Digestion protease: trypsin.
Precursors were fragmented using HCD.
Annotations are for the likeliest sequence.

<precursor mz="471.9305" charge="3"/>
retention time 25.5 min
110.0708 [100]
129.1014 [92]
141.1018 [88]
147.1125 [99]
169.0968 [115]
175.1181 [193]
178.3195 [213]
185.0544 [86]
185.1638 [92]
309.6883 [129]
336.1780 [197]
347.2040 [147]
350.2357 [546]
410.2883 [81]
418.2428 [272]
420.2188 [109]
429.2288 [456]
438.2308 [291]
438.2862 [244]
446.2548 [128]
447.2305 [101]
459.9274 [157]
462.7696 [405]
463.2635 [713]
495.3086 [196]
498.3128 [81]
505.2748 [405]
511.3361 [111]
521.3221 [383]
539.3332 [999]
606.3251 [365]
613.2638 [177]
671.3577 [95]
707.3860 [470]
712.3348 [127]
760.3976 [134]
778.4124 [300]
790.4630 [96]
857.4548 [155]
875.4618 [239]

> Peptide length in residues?
It has 14 residues.

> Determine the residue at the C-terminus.
R, that is, arginine.

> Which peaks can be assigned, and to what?
175.1181 is y1+ | 347.2040 is y3+ | 418.2428 is y4+ | 505.2748 is y5+ | 606.3251 is y6+ | 778.4124 is y8+ | 875.4618 is y9+ | 438.2308 is y9++ | 438.2862 is b4+ | 539.3332 is b5+ | 760.3976 is y8-H2O+ | 857.4548 is y9-H2O+ | 429.2288 is y9-H2O++ | 521.3221 is b5-H2O+ | 309.6883 is b6-H2O++ | 790.4630 is b8-H2O+ | 446.2548 is b9-H2O++ | 410.2883 is a4+ | 511.3361 is a5+ | 141.1018 is internal AP-CO | 169.0968 is internal AP

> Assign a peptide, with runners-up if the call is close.
RAPLTPATTSAATR, 99%

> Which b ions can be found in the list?
b4 and b5.

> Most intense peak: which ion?
Ion: b5+. m/z: 539.3332. Corresponds to the first 5 residues (RAPLT), charge 1+.